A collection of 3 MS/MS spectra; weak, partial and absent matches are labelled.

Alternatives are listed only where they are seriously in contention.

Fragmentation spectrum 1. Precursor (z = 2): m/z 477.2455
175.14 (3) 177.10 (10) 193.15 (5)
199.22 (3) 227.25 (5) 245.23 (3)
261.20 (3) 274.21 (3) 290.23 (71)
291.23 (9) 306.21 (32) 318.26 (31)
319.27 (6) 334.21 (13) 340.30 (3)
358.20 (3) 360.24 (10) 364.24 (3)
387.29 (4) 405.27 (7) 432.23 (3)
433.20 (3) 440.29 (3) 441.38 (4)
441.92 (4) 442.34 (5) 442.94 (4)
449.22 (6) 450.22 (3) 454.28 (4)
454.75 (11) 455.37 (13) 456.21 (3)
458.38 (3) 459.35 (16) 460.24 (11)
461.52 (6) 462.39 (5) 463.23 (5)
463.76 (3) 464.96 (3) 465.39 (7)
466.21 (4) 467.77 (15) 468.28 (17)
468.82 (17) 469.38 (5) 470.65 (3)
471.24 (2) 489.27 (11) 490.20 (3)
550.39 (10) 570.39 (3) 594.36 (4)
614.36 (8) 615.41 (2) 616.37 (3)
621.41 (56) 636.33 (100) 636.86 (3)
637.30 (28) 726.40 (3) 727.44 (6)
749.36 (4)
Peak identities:
* 175.14 = y1
* 360.24 = y3
* 489.27 = y4
* 636.33 = y5
* 749.36 = y6
* 318.26 = b2
* 465.39 = b3
* 594.36 = b4
* 471.24 = y4-18
* 177.10 = a1
* 290.23 = a2
* 468.28 = precursor-18^2
* 490.20 = y4 isotope
Likeliest peptide: (+57.02)-FLFEGQR (0.85)

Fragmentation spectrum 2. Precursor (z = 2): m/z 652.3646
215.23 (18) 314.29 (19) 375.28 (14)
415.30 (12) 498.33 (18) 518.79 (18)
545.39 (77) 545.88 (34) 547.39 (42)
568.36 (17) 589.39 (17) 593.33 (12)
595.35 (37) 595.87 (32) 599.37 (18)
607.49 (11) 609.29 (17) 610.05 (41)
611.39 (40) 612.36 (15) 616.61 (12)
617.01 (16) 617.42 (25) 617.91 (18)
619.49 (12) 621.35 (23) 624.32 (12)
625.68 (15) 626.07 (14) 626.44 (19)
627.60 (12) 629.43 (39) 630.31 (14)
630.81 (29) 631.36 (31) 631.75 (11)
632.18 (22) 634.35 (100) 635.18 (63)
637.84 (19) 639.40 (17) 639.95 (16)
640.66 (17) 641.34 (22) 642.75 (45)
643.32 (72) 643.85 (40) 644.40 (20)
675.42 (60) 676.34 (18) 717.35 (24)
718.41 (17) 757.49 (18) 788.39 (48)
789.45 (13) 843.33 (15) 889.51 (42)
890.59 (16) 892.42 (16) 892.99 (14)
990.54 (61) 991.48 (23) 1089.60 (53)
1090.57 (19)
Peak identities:
* 375.28 = y3
* 547.39 = y4
* 675.42 = y5
* 788.39 = y6
* 889.51 = y7
* 990.54 = y8
* 1089.60 = y9
* 545.39 = y9^2
* 215.23 = b2
* 314.29 = b3
* 415.30 = b4
* 629.43 = b6
* 757.49 = b7
* 498.33 = b5-18
* 611.39 = b6-18
* 643.32 = precursor-18^2
* 612.36 = b6-18 isotope
* 630.31 = b6 isotope
* 676.34 = y5 isotope
* 789.45 = y6 isotope
* 890.59 = y7 isotope
* 991.48 = y8 isotope
* 1090.57 = y9 isotope
Likeliest peptide: TIVTTLQD(+57.02)SIR (0.90)

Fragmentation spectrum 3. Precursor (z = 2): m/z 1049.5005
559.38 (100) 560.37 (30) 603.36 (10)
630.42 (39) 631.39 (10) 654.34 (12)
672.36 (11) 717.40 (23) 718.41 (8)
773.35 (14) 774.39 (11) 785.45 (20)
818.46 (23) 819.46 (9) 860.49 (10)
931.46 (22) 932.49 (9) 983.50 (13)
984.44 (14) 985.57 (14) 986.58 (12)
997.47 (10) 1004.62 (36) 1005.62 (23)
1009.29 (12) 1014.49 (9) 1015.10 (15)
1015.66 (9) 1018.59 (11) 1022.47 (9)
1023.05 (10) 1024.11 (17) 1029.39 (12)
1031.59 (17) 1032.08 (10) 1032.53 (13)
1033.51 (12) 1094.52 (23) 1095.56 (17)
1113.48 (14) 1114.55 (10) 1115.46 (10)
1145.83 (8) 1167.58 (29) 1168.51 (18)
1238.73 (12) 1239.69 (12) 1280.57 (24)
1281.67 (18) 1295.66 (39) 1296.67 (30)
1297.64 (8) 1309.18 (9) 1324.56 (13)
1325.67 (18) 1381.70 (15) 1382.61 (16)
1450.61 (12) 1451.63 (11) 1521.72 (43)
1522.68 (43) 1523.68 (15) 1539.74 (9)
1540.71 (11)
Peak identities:
* 559.38 = y5
* 630.42 = y6
* 717.40 = y7
* 818.46 = y8
* 1004.62 = y9
* 1167.58 = y10
* 1238.73 = y11
* 1295.66 = y12
* 603.36 = b5
* 860.49 = b8
* 931.46 = b9
* 1094.52 = b10
* 1280.57 = b11
* 1381.70 = b12
* 1539.74 = b14
* 672.36 = b6-18
* 785.45 = b7-18
* 1450.61 = b13-18
* 1521.72 = b14-18
* 560.37 = y5 isotope
* 631.39 = y6 isotope
* 718.41 = y7 isotope
* 819.46 = y8 isotope
* 932.49 = b9 isotope
* 1005.62 = y9 isotope
* 1095.56 = b10 isotope
* 1168.51 = y10 isotope
* 1239.69 = y11 isotope
* 1281.67 = b11 isotope
* 1296.67 = y12 isotope
* 1382.61 = b12 isotope
* 1451.63 = b13-18 isotope
* 1522.68 = b14-18 isotope
Likeliest peptide: (+57.02)-DITDTSIGAYWTSAPGMVR (0.60) or DITD(+57.02)TSIGAYWTSAPGMVR (0.05) or D(+57.02)ITDTSIGAYWTSAPGMVR (0.05)

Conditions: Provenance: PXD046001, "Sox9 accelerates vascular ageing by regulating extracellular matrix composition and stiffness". organism=Homo sapiens. Recorded for this sample: strain: primary aortic vascular smooth muscle cells; material: decellularized extracellular matrix; genotype: control; cell state: replicatively senescent (late passage). Digested with trypsin. Source instrument: Orbitrap Fusion Lumos. Fragment m/z values are accurate only to about 0.5.